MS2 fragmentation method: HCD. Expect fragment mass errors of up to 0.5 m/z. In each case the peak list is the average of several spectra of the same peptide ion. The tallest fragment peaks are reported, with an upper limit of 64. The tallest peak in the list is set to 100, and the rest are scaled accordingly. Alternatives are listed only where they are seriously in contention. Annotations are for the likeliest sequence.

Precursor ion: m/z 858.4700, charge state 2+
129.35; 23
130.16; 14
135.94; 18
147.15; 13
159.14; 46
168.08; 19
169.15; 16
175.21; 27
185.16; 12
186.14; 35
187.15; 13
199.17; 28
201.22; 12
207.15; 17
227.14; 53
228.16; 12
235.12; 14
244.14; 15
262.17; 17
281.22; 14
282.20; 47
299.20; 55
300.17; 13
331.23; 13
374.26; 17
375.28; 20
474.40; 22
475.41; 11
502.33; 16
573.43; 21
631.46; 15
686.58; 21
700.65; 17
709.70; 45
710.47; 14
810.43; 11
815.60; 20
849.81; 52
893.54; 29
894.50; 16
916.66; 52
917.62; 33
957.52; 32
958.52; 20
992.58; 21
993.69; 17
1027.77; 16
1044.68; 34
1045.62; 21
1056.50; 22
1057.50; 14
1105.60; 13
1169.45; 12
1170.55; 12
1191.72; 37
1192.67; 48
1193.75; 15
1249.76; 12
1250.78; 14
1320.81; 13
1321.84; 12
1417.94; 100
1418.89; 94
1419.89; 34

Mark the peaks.
175.21 y1 +R; 262.17 y2 +S; 375.28 y3 +L; 474.40 y4 +V; 573.43 y5 +V; 686.58 y6 +I; 815.60 y7 +E; 916.66 y8 +T; 1044.68 y9 +Q; 1191.72 y10 +F; 1320.81 y11 +E; 1417.94 y12 +P; 709.70 y12^2; 186.14 b2 +QG; 299.20 b3 +L; 244.14 y2-18; 700.65 y12-18^2; 168.08 b2-18; 281.22 b3-18; 282.20 b3-17; 849.81 parent-18^2; 917.62 y8 M+1; 1045.62 y9 M+1; 1321.84 y11 M+1; 1418.89 y12 M+1

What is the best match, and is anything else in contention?
QGLPEFQTEIVVLSR (high, 99%)